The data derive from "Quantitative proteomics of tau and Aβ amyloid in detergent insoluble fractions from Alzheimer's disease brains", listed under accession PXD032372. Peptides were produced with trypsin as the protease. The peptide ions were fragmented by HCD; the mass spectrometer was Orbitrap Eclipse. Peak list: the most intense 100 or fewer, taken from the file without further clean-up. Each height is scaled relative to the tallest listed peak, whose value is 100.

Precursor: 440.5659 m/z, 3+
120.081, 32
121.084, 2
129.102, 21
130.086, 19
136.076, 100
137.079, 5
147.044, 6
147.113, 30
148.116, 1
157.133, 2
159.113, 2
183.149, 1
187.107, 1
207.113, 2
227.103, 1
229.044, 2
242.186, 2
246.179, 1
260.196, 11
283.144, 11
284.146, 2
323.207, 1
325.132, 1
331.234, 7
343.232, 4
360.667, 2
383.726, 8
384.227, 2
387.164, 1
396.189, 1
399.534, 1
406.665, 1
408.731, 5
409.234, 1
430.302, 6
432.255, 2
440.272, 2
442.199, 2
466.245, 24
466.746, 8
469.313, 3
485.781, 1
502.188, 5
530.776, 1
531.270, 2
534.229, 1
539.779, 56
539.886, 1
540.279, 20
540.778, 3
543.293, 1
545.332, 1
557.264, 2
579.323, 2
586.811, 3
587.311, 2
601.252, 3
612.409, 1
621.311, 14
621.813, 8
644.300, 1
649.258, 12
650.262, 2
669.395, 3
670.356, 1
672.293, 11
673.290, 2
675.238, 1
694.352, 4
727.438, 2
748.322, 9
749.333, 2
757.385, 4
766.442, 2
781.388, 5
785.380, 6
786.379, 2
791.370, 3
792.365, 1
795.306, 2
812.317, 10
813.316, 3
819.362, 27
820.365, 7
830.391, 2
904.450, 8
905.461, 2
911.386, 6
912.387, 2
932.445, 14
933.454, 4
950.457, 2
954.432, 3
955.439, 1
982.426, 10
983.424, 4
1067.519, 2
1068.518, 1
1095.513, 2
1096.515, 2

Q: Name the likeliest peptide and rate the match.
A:
- FSDDKDGVLPVK (prob. 99%)

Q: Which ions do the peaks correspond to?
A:
120.081: Imm-F
121.084: Imm-F isotope
129.102: y1-H2O+
130.086: y1-NH3+
147.113: y1+
148.116: y1+ isotope
207.113: a2+
246.179: y2+
343.232: y3+
485.781: y9++
543.293: y10++
586.811: y11++
587.311: y11++ isotope
612.409: y6+
727.438: y7+